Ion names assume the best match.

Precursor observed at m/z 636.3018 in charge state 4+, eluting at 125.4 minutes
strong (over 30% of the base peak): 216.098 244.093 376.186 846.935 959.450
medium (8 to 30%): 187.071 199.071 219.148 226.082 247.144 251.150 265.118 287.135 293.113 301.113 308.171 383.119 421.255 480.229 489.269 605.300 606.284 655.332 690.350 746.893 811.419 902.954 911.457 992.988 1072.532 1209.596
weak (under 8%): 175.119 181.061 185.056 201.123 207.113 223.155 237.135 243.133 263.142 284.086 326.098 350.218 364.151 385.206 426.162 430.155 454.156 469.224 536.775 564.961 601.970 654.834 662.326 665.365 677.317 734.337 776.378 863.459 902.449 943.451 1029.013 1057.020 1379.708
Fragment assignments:
ion	m/z
y1 +R	175.119
y3 +YM	469.224
y4 +H	606.284
y5 +A	677.317
y6 +G	734.337
y8 +PQ	959.450
y8^2	480.229
y9 +L	1072.532
y9^2	536.775
y10 +H	1209.596
y10^2	605.300
y11^2 +V	654.834
y12 +A	1379.708
y12^2	690.350
y13^2 +L	746.893
y14^2 +E	811.419
y15^2 +A	846.935
y15^3	564.961
y16^2 +E	911.457
y17^2 +Y	992.988
y17^3	662.326
y19^2 +GA	1057.020
b2 +NE	244.093
b3 +G	301.113
b4 +E	430.155
y16-H2O^2	902.449
y16-NH3^2	902.954
b2-H2O	226.082
b3-NH3	284.086
a2	216.098
internal EG	187.071
internal HL-CO	223.155
internal VH	237.135
internal EL	243.133
internal HL	251.150
internal YE-CO	265.118
internal YE	293.113
internal AVH	308.171
internal VHL	350.218
internal AYE	364.151
internal AELA	385.206
internal LAVH	421.255
y11^2 isotope	655.332
ID: NEGEGAYEAELAVHLPQGAHYMR
Chance of being right: 99%
Modifications: none | Formula: C110H164N32O36S | Explained intensity: 78% | Bond coverage: 18 of 22 | Observed mass: 2541.178 Da | Residues the ladder does not order: N1-E2, G5-A6, P16-Q17, Y21-M22

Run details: This one is from Homo sapiens. Sample conditions: material: peripheral blood mononuclear cell nuclear extract; treatment: none (nuclear proteome); extract: nuclear extract, FASP digest; method: label-free, SAX fractionation; fraction: SAX pH 4. Fragmentation method: HCD.